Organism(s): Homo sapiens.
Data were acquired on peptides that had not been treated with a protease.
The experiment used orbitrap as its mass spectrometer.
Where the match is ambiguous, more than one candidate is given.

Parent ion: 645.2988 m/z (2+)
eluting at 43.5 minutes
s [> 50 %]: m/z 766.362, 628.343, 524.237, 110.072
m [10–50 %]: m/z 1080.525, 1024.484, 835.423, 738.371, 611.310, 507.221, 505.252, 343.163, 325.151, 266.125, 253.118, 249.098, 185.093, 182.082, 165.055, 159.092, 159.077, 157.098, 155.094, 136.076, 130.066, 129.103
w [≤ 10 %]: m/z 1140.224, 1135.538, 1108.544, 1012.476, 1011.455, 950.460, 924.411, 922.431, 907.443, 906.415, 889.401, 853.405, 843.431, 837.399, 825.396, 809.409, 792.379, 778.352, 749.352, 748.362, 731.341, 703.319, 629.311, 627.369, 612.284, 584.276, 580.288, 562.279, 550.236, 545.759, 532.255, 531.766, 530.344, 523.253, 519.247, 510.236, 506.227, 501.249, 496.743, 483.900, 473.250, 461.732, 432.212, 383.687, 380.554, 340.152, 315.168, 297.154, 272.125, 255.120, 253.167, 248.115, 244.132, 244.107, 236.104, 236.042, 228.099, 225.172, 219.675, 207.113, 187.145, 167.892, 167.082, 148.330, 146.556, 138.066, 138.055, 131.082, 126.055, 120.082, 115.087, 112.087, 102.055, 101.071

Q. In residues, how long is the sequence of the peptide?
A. The peptide has 11 residues.

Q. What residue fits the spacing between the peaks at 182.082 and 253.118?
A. Measured gap 71.036 versus residue mass 71.037: a match to alanine (A).

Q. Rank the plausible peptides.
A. HQKEGWPSSAY [almost certain]

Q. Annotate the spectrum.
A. {"y1": 182.08, "y2": 253.12, "y3": 340.15, "y5": 524.24, "y9": 1024.48, "b2": 266.13, "b4": 523.25, "b5": 580.29, "b6": 766.36, "b6^2+": 383.69, "b7^2+": 432.21, "b8": 950.46, "b9^2+": 519.25, "b2-H2O": 248.12, "b2-NH3": 249.10, "b4-H2O": 505.25, "b4-NH3": 506.23, "b5-H2O": 562.28, "b6-H2O": 748.36, "b9-H2O^2+": 510.24, "b10-H2O^2+": 545.76, "a6": 738.37, "int. SA-CO": 131.08, "int. PS-CO": 157.10, "int. SA": 159.08, "int. PS-H2O": 167.08, "int. PS": 185.09, "int. GW": 244.11, "int. PSS": 272.13, "int. KEG": 315.17, "int. PSSA": 343.16, "int. KEGW": 501.25, "immonium Q": 101.07, "immonium E": 102.06, "immonium H": 110.07, "immonium Y": 136.08, "immonium W": 159.09}

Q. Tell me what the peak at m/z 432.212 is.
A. The m/z 432.212 peak is b7^2+, meaning the first 7 residues (HQKEGWP), charge 2+.

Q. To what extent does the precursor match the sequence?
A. Computed m/z 645.2991, giving -0.5 ppm error.

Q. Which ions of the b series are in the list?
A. b2, b4, b5, b6, b7, b8 and b9.

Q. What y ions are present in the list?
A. y1, y2, y3, y5 and y9.